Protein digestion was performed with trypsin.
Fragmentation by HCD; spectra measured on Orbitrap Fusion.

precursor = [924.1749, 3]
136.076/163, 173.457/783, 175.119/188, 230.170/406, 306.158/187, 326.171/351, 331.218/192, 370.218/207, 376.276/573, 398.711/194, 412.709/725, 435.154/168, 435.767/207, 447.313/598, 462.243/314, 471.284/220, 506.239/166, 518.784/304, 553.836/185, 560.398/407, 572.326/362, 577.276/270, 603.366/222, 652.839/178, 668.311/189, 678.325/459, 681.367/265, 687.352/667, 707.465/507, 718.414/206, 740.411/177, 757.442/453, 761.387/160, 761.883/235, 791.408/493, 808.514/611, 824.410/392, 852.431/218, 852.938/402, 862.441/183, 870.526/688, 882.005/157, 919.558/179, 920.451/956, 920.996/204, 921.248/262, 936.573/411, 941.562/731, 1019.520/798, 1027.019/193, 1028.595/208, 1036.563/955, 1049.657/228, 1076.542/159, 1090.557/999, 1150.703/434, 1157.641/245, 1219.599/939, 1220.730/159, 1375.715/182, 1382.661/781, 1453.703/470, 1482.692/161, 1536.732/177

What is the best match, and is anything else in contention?
(+229.16)-VGADN(+0.98)HVLPLDC(+57.02)VTLQTFLAK(+229.16) (99%)

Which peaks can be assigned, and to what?
1036.563: b_8 | 412.709: b_6 2+ | 687.352: b_5 | 808.514: y_5 | 447.313: y_2 | 376.276: y_1 | 707.465: y_4 | 1150.703: y_8 | 936.573: y_6 | 560.398: y_3 | 230.170: intact tag | 852.938: b_14-H2O 2+ iso1 | 824.410: b_6 | 572.326: b_4 | 326.171: int. PLD | 462.243: b_7 2+ | 518.784: b_8 2+ | 681.367: b_11 2+ | 761.883: b_12 2+ iso1 | 1049.657: y_7 | 852.431: b_14-H2O 2+ | 761.387: b_12 2+

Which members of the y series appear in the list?
y1, y2, y3, y4, y5, y6, y7 and y8.

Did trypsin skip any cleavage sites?
No site was missed.